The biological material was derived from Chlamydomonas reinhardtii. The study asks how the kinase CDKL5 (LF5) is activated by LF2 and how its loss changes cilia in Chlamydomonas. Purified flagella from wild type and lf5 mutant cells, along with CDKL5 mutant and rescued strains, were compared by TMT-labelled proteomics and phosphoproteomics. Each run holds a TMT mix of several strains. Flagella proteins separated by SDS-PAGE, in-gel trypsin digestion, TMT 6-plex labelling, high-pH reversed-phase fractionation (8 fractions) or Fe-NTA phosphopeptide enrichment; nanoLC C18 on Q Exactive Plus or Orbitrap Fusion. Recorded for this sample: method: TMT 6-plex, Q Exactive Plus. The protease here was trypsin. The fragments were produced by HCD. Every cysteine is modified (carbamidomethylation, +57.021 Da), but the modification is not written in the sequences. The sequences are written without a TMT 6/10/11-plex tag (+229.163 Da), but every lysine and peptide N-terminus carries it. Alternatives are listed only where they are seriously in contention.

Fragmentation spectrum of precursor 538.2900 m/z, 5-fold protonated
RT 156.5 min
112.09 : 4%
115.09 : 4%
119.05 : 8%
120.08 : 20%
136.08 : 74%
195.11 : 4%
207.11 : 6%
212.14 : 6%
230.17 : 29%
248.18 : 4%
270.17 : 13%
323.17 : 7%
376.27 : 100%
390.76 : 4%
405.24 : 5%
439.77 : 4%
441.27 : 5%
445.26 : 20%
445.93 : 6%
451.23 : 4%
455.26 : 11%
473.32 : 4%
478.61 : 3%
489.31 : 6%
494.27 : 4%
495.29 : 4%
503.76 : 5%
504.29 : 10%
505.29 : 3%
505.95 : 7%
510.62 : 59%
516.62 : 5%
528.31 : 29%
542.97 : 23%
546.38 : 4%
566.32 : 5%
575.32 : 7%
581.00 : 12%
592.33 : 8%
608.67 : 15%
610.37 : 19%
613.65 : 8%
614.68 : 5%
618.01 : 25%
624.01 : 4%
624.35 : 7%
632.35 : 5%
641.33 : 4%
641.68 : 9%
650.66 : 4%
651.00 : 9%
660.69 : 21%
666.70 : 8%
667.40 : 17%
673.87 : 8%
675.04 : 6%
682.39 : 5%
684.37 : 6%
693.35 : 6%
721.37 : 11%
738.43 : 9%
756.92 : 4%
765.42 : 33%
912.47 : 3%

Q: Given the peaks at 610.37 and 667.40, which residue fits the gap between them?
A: The gap comes to 57.03. The residue that fits is glycine (G), residue mass 57.02.

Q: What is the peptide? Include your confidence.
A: TGGFEERKPS[Phospho]PPQAGAYK
Probability: 0.99

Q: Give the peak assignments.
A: 376.27 (y1) | 270.17 (y2++) | 610.37 (y3) | 667.40 (y4) | 738.43 (y5) | 445.26 (b3) | 592.33 (b4) | 721.37 (b5) | 503.76 (b7++) | 682.39 (b8++) | 455.26 (b8+++) | 650.66 (b13+++) | 693.35 (b15+++) | 673.87 (b8-NH3++) | 765.42 (b10-H3PO4++) | 195.11 (int. PP) | 323.17 (int. PPQ) | 451.23 (int. PPQAG) | 112.09 (Imm-R-NH3) | 120.08 (Imm-F) | 136.08 (Imm-Y) | 230.17 (tag ion) | 651.00 (b13+++ 13C)